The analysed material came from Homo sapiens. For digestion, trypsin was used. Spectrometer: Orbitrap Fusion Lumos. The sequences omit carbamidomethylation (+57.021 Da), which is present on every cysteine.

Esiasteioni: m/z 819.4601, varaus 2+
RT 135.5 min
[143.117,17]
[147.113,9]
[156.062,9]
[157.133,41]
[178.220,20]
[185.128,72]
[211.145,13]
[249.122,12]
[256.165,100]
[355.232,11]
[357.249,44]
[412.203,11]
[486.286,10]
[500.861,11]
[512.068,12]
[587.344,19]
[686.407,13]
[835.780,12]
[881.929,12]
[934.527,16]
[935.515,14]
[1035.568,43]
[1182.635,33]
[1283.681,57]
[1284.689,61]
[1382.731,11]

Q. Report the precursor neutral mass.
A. 1636.906 Da; that is (m/z − 1.00728) times 2.

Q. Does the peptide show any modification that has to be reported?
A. No reportable modification.

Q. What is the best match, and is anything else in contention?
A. ALAVTFTTFVTEPLK
P(correct): 0.99

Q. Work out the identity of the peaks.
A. 147.113 y1+, 157.133 a2+, 185.128 b2+, 211.145 int. PL, 249.122 int. TF, 256.165 b3+, 355.232 b4+, 357.249 y3+, 486.286 y4+, 587.344 y5+, 686.407 y6+, 934.527 y8+, 1035.568 y9+, 1182.635 y10+, 1283.681 y11+, 1284.689 y11+ 13C